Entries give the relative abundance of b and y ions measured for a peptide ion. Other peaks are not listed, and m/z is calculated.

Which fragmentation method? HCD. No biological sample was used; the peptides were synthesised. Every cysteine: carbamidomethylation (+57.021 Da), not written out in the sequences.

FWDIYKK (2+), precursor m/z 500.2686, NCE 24
[666.382, 100.0] = y5
[334.155, 35.0] = b2
[852.461, 29.0] = y6
[449.182, 16.0] = b3
[426.734, 13.0] = y6++
[551.355, 13.0] = y4
[147.113, 10.0] = y1
[438.271, 9.0] = y3
[275.208, 5.0] = y2
[562.266, 4.0] = b4
[725.329, 2.0] = b5

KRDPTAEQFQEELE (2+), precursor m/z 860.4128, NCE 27
[730.344, 100.0] = b12++
[786.886, 68.0] = b13++
[665.823, 37.0] = b11++
[400.230, 26.0] = b3
[798.410, 18.0] = b7
[926.469, 17.0] = b8
[261.145, 16.0] = y2
[601.302, 16.0] = b10++
[1073.537, 13.0] = b9
[1201.596, 13.0] = b10
[669.368, 9.0] = b6
[148.060, 8.0] = y1
[537.272, 6.0] = b9++
[647.288, 6.0] = y5
[1330.639, 6.0] = b11
[285.203, 4.0] = b2
[1320.595, 4.0] = y11
[1459.681, 4.0] = b12
[463.738, 3.0] = b8++
[519.230, 3.0] = y4
[598.331, 3.0] = b5
[390.187, 2.0] = y3
[794.357, 2.0] = y6
[922.415, 2.0] = y7

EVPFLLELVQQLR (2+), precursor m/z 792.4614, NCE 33
[885.515, 100.0] = y7
[998.599, 100.0] = y8
[1111.683, 67.0] = y9
[756.473, 56.0] = y6
[643.389, 47.0] = y5
[544.320, 36.0] = y4
[1355.805, 30.0] = y11
[175.119, 23.0] = y1
[1258.752, 21.0] = y10
[416.262, 14.0] = y3
[678.406, 11.0] = y11++
[229.118, 10.0] = b2
[288.203, 10.0] = y2
[586.324, 5.0] = b5
[326.171, 4.0] = b3
[473.239, 3.0] = b4
[699.408, 3.0] = b6
[828.450, 2.0] = b7
[941.534, 2.0] = b8

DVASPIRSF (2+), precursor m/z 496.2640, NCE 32
[777.425, 100.0] = y7
[619.356, 74.0] = y5
[215.103, 52.0] = b2
[706.388, 44.0] = y6
[286.140, 20.0] = b3
[310.182, 15.0] = y5++
[409.219, 14.0] = y3
[522.303, 8.0] = y4
[373.172, 3.0] = b4
[353.698, 1.0] = y6++

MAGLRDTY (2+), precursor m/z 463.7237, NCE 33
[724.362, 100.0] = y6
[795.400, 97.0] = y7
[182.081, 20.0] = y1
[203.085, 13.0] = b2
[554.257, 7.0] = y4
[745.366, 6.0] = b7
[260.106, 5.0] = b3
[529.292, 5.0] = b5
[667.341, 5.0] = y5
[644.318, 3.0] = b6
[283.129, 2.0] = y2

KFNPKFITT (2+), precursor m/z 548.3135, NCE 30
[221.113, 100.0] = y2
[120.066, 55.6] = y1
[875.514, 55.6] = b7
[706.413, 47.2] = y6
[390.214, 38.9] = b3
[276.171, 36.1] = b2
[488.784, 33.3] = b8++
[438.261, 22.2] = b7++
[615.361, 19.5] = b5
[762.430, 19.5] = b6
[967.525, 19.5] = y8
[487.266, 13.9] = b4
[381.719, 11.1] = b6++
[976.561, 11.1] = b8
[609.361, 5.6] = y5
[334.197, 2.8] = y3
[481.266, 2.8] = y4

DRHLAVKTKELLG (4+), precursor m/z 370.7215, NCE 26
[431.250, 100.0] = y4
[409.194, 33.0] = b3
[297.161, 23.0] = b5++
[261.643, 15.0] = b4++
[393.560, 13.0] = b10+++
[589.836, 12.0] = b10++
[593.315, 12.0] = b5
[468.949, 11.0] = b12+++
[189.123, 8.0] = y2
[205.101, 8.0] = b3++
[692.384, 8.0] = b6
[646.378, 7.0] = b11++
[346.696, 6.0] = b6++
[522.278, 6.0] = b4
[272.135, 5.0] = b2
[525.314, 5.0] = b9++
[410.743, 4.0] = b7++
[350.545, 3.0] = b9+++
[461.267, 3.0] = b8++
[479.800, 3.0] = y9++
[444.282, 2.0] = y8++
[559.345, 2.0] = y5
[820.479, 1.0] = b7

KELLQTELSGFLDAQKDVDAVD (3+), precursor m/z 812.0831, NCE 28
[1101.568, 100.0] = b20++
[1066.050, 66.3] = b19++
[233.113, 28.6] = y2
[959.002, 20.4] = b17++
[1008.536, 17.3] = b18++
[680.380, 10.2] = b12++
[955.546, 10.2] = b8
[1099.599, 10.2] = b10
[623.838, 9.2] = b11++
[842.462, 9.2] = b7
[612.372, 8.2] = b5
[1246.668, 8.2] = b11
[1042.578, 7.1] = b9
[1075.490, 7.1] = y10
[134.045, 6.1] = y1
[737.893, 6.1] = b13++
[484.313, 5.1] = b4
[761.368, 5.1] = y7
[960.463, 4.1] = y9
[371.229, 3.1] = b3
[419.177, 3.1] = y4
[478.277, 3.1] = b8++
[713.419, 3.1] = b6
[837.441, 3.1] = b15++
[889.426, 3.1] = y8
[901.488, 3.1] = b16++
[258.145, 2.0] = b2
[304.150, 2.0] = y3
[421.735, 2.0] = b7++
[521.793, 2.0] = b9++
[550.303, 2.0] = b10++
[773.412, 2.0] = b14++
[1151.102, 2.0] = b21++
[1359.752, 2.0] = b12

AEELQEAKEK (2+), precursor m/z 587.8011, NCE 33
[201.087, 100.0] = b2
[974.515, 74.0] = y8
[330.130, 59.0] = b3
[732.389, 53.0] = y6
[845.473, 50.0] = y7
[487.761, 35.0] = y8++
[604.330, 34.0] = y5
[475.287, 23.0] = y4
[147.113, 21.0] = y1
[552.283, 20.0] = y9++
[276.155, 17.0] = y2
[404.250, 13.0] = y3
[443.214, 12.0] = b4
[423.240, 10.0] = y7++
[700.315, 9.0] = b6
[1028.490, 6.0] = b9
[571.272, 5.0] = b5

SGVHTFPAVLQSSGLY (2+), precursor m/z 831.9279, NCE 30
[896.462, 100.0] = b9
[1009.547, 52.0] = b10
[629.304, 49.0] = b6
[797.394, 32.0] = b8
[1137.605, 27.0] = b11
[295.165, 23.0] = y2
[448.735, 23.0] = b9++
[505.277, 23.0] = b10++
[182.081, 21.0] = y1
[612.822, 18.0] = b12++
[569.306, 17.0] = b11++
[482.236, 15.0] = b5
[381.188, 12.0] = b4
[1368.691, 11.0] = b14
[1224.637, 9.0] = b12
[684.849, 7.0] = b14++
[654.309, 6.0] = y6
[352.187, 5.0] = y3
[526.251, 4.0] = y5
[726.357, 4.0] = b7
[767.393, 4.0] = y7

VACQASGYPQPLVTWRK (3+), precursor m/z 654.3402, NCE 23
[751.909, 100.0] = y13++
[716.391, 85.7] = y12++
[815.939, 62.2] = y14++
[562.832, 51.0] = y9++
[899.546, 45.9] = y7
[895.954, 44.9] = y15++
[331.143, 34.7] = b3
[672.875, 33.7] = y11++
[450.277, 28.6] = y7++
[530.239, 17.4] = b5
[931.473, 17.4] = y16++
[171.113, 15.3] = b2
[837.356, 15.3] = b8
[459.202, 13.3] = b4
[590.341, 13.3] = y4
[644.364, 11.2] = y10++
[689.409, 11.2] = y5
[1124.657, 11.2] = y9
[1062.467, 5.1] = b10
[617.271, 4.1] = b6
[674.293, 3.1] = b7
[802.493, 3.1] = y6
[1027.605, 3.1] = y8
[489.293, 2.0] = y3
[147.113, 1.0] = y1
[345.208, 1.0] = y5++

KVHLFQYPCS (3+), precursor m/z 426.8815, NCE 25
[458.756, 100.0] = b7++
[106.050, 41.0] = y1
[507.282, 39.0] = b8++
[916.504, 28.0] = b7
[587.297, 16.0] = b9++
[377.224, 15.0] = b6++
[753.441, 11.0] = b6
[266.081, 9.0] = y2
[363.133, 7.0] = y3
[313.195, 4.0] = b5++
[365.230, 4.0] = b3
[478.314, 4.0] = b4
[625.382, 3.0] = b5
[228.171, 1.0] = b2

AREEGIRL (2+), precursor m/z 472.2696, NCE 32
[716.394, 100.0] = y6
[656.336, 77.8] = b6
[543.252, 66.7] = b5
[406.722, 55.6] = b7++
[458.309, 44.4] = y4
[486.231, 44.4] = b4
[587.351, 33.3] = y5
[228.146, 22.2] = b2
[357.188, 11.1] = b3

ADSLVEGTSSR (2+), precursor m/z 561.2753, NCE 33
[636.295, 100.0] = y6
[735.363, 72.0] = y7
[507.252, 58.0] = y5
[274.103, 37.0] = b3
[187.071, 16.0] = b2
[387.187, 14.0] = b4
[935.479, 9.0] = y9
[848.447, 8.0] = y8
[450.231, 7.0] = y4
[349.183, 6.0] = y3
[175.119, 5.0] = y1
[486.256, 4.0] = b5
[368.185, 3.0] = y7++
[468.243, 3.0] = y9++
[262.151, 2.0] = y2